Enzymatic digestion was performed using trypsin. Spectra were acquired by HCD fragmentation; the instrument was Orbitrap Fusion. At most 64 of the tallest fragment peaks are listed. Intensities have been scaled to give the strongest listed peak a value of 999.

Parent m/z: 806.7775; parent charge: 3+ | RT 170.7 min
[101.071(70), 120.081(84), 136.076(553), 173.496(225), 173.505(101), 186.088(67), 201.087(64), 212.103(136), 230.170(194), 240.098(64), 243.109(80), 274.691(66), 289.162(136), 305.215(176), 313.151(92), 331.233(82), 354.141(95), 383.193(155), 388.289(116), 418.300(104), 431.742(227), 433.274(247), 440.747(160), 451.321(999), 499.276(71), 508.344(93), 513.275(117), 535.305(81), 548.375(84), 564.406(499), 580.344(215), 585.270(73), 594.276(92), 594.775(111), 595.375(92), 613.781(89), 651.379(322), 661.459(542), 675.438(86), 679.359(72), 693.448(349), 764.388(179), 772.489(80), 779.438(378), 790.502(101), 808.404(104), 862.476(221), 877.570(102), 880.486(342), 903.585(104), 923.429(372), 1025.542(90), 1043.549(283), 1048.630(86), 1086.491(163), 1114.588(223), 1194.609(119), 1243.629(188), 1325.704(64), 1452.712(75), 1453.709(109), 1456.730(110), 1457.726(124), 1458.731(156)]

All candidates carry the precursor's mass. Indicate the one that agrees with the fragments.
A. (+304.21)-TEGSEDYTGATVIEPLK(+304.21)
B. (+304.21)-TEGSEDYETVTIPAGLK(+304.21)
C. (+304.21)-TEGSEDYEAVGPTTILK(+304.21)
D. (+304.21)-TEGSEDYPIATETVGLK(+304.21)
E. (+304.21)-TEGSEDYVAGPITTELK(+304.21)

Choice A, (+304.21)-TEGSEDYTGATVIEPLK(+304.21).

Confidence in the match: 0.90
Peak annotations:
136.076  Y immonium
305.215  cleaved tag
331.233  y3 2+
451.321  y1
535.305  b2
564.406  y2
661.459  y3
679.359  b4
772.489  y4-H2O
790.502  y4
808.404  b5
903.585  y5
923.429  b6
1086.491  b7